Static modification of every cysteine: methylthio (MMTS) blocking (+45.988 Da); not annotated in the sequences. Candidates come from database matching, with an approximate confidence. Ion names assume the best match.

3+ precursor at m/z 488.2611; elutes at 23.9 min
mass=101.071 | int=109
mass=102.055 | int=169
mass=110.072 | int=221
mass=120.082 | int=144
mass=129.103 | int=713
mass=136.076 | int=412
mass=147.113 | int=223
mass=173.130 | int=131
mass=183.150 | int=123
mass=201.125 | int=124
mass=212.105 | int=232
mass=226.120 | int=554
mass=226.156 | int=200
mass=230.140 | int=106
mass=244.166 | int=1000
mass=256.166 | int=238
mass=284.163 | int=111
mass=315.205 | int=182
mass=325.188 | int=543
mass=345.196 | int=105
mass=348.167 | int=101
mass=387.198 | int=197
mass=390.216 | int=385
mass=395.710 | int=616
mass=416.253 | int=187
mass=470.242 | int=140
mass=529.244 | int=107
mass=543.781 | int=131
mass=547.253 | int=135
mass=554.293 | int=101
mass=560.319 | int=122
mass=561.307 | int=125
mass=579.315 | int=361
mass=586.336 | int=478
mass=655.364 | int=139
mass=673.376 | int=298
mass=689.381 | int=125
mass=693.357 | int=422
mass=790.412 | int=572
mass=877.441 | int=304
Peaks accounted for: 147.113: y1, 244.166: y2, 315.205: y3, 416.253: y4, 579.315: y5, 693.357: y6, 790.412: y7, 395.710: y7(2+), 877.441: y8, 390.216: b3, 586.336: b5, 673.376: b6, 129.103: y1-18, 226.156: y2-18, 561.307: y5-18, 387.198: y7-17(2+), 226.120: b2-17, 470.242: b4-17, 655.364: b6-18, 212.105: internal PN, 284.163: internal PVS, 547.253: internal PNYTA, 120.082: F immonium, 136.076: Y immonium
Best hit: KNFPVSPNYTAPK (prob. 0.99)
Mods: none
Elemental formula: C68H103N17O19
Precursor mass error: -0.1 ppm
Explained intensity: 76%
Observed mass: 1461.761 Da
Order not fixed by the main ion series: K1-F3, P4-V5

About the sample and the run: Source species: Saccharomyces cerevisiae. Recorded for this sample: material: mitochondria; method: Orbitrap Exploris 480, DDA positive mode. Digestion: trypsin.